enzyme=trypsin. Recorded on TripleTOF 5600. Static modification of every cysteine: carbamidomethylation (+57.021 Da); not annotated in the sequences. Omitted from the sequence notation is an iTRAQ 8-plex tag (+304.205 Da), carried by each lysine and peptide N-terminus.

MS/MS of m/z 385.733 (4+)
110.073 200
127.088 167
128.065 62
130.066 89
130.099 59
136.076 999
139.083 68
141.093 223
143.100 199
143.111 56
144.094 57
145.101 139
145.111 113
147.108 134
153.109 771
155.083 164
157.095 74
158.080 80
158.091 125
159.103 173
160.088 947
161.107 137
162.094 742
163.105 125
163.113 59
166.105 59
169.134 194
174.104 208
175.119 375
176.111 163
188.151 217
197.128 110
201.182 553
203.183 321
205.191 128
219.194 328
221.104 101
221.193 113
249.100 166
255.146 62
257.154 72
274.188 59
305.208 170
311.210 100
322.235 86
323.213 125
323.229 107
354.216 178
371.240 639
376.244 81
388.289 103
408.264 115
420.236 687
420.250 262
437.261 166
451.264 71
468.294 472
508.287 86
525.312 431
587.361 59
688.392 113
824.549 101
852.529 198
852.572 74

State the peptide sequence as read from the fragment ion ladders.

A neutral mass of 1538.903 Da follows from the precursor at m/z 385.733 with charge 4+.

y series from the C-terminal end, starting value H2O + H+ (19.018):
y1 175.119: +156.101 = R
y2 274.188: +99.069 = V
y3 371.240: +97.052 = P
y4 468.294: +97.054 = P
y5 525.312: +57.018 = G
Mass difference, last y ion to MH+: 1014.60 = a stretch that the mass alone does not identify

From the N-terminus, the b series, with one proton (1.007) as its origin:
b1 420.236: +419.229 = D with the terminal +304.21
b2 852.529: +432.293 = K(+304.21)

Given the precursor mass, the b ion at 852.529 and the y ion at 525.312 break bonds that are 163.08 apart: Y

DKYGPPVR matches; calculated mass 1538.903 Da.

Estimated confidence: 99%
Interpreted peaks: 136.076 is Imm-Y | 158.091 is y1-NH3 | 175.119 is y1 | 274.188 is y2 | 354.216 is y3-NH3 | 371.240 is y3 | 420.236 is b1 | 451.264 is y4-NH3 | 468.294 is y4 | 508.287 is y5-NH3 | 525.312 is y5 | 824.549 is a2 | 852.529 is b2